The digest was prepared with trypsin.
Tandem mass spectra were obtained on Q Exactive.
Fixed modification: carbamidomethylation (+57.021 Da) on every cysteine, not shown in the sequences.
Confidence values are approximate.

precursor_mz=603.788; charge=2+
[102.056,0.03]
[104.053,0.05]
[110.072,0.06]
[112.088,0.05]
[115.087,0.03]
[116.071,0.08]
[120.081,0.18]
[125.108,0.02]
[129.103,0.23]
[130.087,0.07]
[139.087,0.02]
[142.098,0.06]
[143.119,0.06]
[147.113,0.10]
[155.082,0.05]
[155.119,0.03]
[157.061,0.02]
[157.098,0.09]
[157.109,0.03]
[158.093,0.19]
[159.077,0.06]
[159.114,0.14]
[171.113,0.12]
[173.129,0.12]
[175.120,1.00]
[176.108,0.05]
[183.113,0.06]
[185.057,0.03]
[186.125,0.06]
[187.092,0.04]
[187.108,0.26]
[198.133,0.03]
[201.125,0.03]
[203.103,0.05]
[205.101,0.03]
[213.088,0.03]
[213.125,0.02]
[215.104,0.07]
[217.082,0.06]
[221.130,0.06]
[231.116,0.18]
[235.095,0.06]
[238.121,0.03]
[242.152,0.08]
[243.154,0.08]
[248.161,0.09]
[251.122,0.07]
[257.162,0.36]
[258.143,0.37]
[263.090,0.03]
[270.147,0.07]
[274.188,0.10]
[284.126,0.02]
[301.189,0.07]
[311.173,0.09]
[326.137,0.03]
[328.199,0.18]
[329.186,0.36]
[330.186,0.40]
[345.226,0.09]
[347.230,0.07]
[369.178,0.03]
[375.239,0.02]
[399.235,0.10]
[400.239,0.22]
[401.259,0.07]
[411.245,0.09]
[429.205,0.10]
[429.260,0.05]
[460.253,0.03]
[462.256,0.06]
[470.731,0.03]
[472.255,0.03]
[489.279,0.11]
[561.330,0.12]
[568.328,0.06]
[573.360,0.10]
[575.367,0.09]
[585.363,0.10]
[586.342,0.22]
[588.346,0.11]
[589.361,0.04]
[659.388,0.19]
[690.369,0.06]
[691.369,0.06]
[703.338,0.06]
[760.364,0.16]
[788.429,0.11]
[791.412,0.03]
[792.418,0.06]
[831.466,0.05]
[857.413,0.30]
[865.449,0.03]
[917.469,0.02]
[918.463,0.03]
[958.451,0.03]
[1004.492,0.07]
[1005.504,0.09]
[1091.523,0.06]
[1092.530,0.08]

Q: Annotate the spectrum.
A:
175.120	y1
274.188	y2
345.226	y3
460.253	y4
703.338	y6
760.364	y7
857.413	y8
429.205	y8²⁺
958.451	y9
157.109	y1-H2O
158.093	y1-NH3
257.162	y2-NH3
328.199	y3-NH3
470.731	y9-H2O²⁺
231.116	b2-H2O
221.130	a2
102.056	immonium E
112.088	immonium R-NH3
120.081	immonium F

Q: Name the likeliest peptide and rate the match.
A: FTTPGNEDAVR [99%]

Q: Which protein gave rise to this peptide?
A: Actin-related protein 4 (arp-4, Q7SHR0), residues 306 to 316.

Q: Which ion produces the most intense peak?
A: The signal at m/z 175.120 corresponds to y1, namely the last residue (R), charge 1+.

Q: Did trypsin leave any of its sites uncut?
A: There are none.